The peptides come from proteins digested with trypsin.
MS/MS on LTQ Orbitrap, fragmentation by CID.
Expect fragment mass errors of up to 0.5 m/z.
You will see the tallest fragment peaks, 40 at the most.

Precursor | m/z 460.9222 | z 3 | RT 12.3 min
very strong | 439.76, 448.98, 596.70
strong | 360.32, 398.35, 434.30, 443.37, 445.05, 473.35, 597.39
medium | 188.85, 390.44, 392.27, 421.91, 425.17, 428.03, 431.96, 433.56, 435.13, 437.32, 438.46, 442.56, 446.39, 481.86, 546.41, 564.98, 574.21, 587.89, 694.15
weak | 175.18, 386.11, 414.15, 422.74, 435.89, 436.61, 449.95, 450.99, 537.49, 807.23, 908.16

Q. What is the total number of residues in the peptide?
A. The peptide has 12 residues.

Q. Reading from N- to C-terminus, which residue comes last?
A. R, arginine.

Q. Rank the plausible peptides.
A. STTEKM[Oxidation]ITLGKR - 0.99

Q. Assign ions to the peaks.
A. 175.18 is y1; 360.32 is y3; 473.35 is y4; 574.21 is y5; 481.86 is y8 2+; 546.41 is y9 2+; 596.70 is y10 2+; 398.35 is y10 3+; 431.96 is y11 3+; 188.85 is b2; 694.15 is b6; 807.23 is b7; 537.49 is y9-H2O 2+; 587.89 is y10-H2O 2+

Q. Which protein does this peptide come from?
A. Large ribosomal subunit protein bL17 (rplQ, A0A2T5IP66), residues 42 to 53.